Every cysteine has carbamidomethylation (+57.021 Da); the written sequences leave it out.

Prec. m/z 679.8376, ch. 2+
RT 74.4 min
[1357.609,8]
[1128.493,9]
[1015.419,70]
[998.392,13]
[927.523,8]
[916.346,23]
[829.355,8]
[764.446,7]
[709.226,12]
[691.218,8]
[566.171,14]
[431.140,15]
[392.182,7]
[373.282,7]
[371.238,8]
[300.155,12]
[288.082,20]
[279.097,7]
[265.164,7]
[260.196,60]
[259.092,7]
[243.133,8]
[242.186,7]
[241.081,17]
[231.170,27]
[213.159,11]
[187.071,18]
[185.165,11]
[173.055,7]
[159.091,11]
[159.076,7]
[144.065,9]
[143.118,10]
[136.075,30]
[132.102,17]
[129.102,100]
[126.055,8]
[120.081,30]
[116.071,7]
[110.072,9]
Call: DALEEEDNVLVL [0.99]
Modified residues: none
Calculated mass: 1357.6613 Da
Precursor error: -0.5 ppm
Share of listed intensity explained: 31%
Cleavages seen: 6 of 11
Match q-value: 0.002
Precursor neutral mass: 1357.661 Da
Order not shown by the fragments: D1-A2, E4-N8
Ion assignments: 132.102 y1; 159.076 a2; 187.071 b2; 213.159 y2-H2O; 231.170 y2; 300.155 b3; 916.346 b8; 998.392 b9-NH3; 1015.419 b9; 1128.493 b10

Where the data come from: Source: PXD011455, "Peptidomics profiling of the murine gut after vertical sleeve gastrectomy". Sample source (organism): Mus musculus. The study asks whether raised plasma GLP-1 and PYY after bariatric surgery come from changes in gut hormone production. Peptides were profiled in stomach, intestinal regions and pancreas of mice after vertical sleeve gastrectomy or sham surgery. Recorded for this sample: extract: 80% acetonitrile supernatant, HLB solid phase extraction, reduced and alkylated peptides. No protease was added before measurement. Mass spectrometer: Q Exactive.